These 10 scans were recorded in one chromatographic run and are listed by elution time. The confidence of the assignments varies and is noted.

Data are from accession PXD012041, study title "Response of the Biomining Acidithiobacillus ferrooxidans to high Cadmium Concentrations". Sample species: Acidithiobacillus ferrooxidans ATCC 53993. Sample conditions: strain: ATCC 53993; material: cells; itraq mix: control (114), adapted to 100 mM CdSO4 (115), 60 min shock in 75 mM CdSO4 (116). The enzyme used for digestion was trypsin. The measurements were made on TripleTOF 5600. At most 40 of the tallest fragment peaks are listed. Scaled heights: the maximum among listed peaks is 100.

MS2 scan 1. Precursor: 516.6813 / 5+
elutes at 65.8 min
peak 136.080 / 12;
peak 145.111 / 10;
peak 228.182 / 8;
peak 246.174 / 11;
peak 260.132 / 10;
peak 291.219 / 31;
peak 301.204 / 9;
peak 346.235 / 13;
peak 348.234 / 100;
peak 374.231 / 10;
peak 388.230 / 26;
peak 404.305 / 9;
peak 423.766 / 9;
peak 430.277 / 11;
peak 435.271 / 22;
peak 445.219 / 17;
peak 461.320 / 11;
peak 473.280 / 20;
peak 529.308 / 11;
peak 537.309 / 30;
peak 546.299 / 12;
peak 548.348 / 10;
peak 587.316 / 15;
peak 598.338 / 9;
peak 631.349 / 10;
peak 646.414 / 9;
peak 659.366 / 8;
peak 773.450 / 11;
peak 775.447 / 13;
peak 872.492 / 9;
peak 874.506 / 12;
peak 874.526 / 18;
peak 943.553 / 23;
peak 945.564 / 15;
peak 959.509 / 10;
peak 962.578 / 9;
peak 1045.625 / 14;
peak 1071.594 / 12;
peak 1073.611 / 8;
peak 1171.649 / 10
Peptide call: not identified

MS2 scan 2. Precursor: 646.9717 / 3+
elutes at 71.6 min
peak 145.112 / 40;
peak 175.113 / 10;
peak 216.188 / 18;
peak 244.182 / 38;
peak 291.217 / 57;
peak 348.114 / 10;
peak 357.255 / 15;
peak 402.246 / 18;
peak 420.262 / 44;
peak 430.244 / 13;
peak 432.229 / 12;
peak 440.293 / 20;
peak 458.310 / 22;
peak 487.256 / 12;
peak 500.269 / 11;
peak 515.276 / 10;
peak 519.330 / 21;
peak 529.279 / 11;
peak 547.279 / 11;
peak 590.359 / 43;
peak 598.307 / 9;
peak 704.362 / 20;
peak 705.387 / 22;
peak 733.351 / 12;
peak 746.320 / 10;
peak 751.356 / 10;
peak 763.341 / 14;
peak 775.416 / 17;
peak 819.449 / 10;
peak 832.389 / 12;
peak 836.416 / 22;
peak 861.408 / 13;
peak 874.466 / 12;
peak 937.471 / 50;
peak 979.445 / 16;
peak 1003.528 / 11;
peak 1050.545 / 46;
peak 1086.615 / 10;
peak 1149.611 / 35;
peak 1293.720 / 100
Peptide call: [+144.1021]-MDDFDLPPLTDDEK[+144.1021]
Est. probability: 0.60
Fragment matches: y1 = 291.217 | y2-H2O = 402.246 | y2 = 420.262 | y5-H2O = 733.351 | y5 = 751.356 | y13++ = 832.389

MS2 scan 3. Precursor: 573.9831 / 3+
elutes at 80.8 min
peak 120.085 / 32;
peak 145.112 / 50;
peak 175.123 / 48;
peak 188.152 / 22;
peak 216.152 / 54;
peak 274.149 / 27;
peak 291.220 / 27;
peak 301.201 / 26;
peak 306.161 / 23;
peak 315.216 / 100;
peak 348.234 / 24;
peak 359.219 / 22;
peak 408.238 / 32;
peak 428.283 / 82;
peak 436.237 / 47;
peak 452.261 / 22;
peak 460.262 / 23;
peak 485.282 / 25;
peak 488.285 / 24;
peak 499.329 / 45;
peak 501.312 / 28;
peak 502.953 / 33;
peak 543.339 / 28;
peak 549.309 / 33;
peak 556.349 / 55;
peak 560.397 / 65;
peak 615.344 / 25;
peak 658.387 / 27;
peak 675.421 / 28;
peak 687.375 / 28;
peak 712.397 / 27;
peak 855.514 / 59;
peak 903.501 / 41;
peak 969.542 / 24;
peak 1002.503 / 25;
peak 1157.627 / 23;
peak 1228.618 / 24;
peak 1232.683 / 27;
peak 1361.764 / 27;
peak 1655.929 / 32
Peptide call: [+144.1021]-AVIAGMNPM[+15.9949]DLK[+144.1021]R
Est. probability: 0.85
Theoretical neutral mass: 1718.9415 Da
Fragment matches: a1 = 188.152 | b2 = 315.216 | y6++ = 460.262 | b4 = 499.329 | int DLK[+144.1021] = 501.312 | b5 = 556.349 | y3 = 560.397 | y4-NH3 = 658.387 | y4 = 675.421 | y6-CH4SO = 855.514

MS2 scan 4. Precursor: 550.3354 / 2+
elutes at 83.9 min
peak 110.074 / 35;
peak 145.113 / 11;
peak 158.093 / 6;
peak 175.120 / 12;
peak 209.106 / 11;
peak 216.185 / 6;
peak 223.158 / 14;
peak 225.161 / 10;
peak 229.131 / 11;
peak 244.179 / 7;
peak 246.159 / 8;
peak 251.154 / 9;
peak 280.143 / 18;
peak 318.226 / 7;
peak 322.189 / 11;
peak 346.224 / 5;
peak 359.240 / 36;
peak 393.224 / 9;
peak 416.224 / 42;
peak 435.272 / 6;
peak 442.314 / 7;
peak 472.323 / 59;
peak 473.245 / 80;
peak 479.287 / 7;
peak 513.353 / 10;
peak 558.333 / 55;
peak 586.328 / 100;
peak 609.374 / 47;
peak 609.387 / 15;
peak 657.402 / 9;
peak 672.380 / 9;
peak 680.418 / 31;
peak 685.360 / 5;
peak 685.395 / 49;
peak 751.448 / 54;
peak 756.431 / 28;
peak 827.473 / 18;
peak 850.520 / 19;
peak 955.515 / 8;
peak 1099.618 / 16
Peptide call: [+144.1021]-TIEPRLAR
Est. probability: 0.30
Fragment matches: y1-NH3 = 158.093 | y1 = 175.120 | y2-NH3 = 229.131 | b1 = 246.159 | b2 = 359.240

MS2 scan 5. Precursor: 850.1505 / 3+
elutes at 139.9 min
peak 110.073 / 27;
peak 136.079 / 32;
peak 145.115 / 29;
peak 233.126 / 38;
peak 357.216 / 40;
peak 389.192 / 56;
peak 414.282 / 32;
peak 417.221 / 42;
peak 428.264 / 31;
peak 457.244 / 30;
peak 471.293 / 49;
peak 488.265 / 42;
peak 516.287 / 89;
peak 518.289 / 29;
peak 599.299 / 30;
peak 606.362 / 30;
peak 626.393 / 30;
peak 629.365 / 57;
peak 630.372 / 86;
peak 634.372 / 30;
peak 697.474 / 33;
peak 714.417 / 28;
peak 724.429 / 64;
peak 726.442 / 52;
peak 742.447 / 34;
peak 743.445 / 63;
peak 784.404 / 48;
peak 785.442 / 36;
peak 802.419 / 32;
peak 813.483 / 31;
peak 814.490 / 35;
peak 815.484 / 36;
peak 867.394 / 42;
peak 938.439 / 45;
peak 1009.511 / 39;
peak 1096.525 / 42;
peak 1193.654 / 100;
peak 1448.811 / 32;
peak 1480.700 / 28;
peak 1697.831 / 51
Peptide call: unassigned

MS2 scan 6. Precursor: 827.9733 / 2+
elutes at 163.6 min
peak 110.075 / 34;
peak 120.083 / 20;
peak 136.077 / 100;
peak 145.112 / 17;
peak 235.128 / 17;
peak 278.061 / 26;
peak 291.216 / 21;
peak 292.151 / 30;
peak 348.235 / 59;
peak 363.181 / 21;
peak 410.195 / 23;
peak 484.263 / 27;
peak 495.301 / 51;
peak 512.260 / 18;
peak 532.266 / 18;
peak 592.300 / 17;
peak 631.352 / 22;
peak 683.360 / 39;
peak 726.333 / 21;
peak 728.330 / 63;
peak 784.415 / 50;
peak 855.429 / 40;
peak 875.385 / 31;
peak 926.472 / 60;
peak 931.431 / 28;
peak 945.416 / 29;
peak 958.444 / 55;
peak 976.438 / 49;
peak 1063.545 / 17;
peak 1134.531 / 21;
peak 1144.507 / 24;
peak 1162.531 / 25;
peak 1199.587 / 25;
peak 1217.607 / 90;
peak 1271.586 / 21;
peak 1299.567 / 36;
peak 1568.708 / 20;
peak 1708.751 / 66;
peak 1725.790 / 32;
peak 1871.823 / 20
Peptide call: unassigned

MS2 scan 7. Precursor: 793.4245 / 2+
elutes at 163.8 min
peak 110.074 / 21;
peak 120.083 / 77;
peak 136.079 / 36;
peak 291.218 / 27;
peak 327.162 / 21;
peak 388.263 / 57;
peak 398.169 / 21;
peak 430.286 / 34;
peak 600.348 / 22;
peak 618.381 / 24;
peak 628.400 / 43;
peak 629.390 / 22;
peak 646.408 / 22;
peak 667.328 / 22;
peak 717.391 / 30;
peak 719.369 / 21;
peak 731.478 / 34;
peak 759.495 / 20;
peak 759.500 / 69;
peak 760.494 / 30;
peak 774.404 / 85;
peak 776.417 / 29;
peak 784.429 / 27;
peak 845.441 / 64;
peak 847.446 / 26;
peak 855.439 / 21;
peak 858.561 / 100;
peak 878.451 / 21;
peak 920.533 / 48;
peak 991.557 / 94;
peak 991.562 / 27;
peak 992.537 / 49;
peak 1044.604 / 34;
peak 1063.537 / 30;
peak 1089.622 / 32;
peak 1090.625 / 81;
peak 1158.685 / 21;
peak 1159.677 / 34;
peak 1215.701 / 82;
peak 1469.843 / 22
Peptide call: unidentified
Seems to contain ions of: [+144.1021]-K[+144.1021]AGTIVWNGPVGVFEFDAFAGGTEAIAR [z=4] - b4 = 646.408 | y7 = 717.391 | b5 = 759.495 | b6 = 858.561 | b8 = 1158.685 | b9 = 1215.701

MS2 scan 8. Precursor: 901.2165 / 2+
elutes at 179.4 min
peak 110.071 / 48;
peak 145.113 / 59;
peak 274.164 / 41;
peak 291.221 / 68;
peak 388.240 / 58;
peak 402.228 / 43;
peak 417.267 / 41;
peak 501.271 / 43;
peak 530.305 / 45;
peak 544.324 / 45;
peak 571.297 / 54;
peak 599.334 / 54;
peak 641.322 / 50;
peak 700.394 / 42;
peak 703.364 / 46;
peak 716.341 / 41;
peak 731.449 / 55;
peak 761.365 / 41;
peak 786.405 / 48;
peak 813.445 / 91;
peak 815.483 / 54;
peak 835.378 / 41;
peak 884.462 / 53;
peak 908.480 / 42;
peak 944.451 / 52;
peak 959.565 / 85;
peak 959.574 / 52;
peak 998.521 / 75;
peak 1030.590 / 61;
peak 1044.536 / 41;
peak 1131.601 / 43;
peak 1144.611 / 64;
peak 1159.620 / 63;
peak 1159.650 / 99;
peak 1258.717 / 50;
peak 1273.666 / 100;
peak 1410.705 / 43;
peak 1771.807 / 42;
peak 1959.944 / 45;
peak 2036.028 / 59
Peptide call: none found

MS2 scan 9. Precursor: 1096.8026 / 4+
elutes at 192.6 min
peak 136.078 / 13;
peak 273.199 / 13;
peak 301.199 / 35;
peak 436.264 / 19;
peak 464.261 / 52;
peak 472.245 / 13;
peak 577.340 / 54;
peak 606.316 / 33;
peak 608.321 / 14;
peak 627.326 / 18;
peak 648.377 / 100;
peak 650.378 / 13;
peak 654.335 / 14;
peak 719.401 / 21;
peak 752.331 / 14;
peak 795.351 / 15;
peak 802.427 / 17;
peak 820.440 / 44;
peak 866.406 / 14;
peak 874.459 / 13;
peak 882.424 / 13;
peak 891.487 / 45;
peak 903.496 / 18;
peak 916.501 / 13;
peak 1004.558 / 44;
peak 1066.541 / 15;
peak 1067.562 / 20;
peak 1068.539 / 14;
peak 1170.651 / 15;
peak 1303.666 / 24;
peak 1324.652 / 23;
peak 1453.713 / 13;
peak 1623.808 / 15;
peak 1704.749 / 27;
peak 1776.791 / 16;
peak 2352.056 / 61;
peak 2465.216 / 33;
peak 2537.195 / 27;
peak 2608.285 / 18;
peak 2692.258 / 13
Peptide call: unknown

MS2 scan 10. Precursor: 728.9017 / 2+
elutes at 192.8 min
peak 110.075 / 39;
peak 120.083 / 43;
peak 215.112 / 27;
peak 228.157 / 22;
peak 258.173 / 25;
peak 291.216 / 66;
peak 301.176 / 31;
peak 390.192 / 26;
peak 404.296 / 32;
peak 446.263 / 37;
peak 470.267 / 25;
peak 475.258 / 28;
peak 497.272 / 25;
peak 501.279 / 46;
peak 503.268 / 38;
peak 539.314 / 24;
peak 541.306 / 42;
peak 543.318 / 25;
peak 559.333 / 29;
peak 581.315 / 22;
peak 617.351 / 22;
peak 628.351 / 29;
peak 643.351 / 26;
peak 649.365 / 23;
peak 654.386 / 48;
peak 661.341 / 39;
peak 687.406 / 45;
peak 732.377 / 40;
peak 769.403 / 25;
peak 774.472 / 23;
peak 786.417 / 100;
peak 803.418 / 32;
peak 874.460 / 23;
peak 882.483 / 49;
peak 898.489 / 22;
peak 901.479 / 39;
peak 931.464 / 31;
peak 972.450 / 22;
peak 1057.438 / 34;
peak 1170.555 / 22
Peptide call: unassigned